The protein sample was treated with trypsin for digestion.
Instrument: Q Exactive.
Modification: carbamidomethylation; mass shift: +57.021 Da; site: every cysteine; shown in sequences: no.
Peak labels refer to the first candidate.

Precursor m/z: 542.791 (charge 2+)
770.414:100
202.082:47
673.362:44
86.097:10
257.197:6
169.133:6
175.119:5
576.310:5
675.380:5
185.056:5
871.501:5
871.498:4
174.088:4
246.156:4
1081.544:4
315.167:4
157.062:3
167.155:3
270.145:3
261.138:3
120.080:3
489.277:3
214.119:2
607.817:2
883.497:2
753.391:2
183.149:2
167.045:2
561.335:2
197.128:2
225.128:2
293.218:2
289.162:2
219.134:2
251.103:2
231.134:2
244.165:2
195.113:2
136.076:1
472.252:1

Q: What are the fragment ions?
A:
- 175.119: y1 +R
- 289.162: y3 +GG
- 489.277: y5 +SL
- 576.310: y6 +S
- 673.362: y7 +P
- 770.414: y8 +P
- 883.497: y9 +L
- 202.082: b2 +SN
- 315.167: b3 +L
- 472.252: y5-NH3
- 753.391: y8-NH3
- 185.056: b2-NH3
- 174.088: a2
- 195.113: internal-PP
- 86.097: immonium L/I

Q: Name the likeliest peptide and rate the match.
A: SNLPPSSLGGR
How sure: 0.99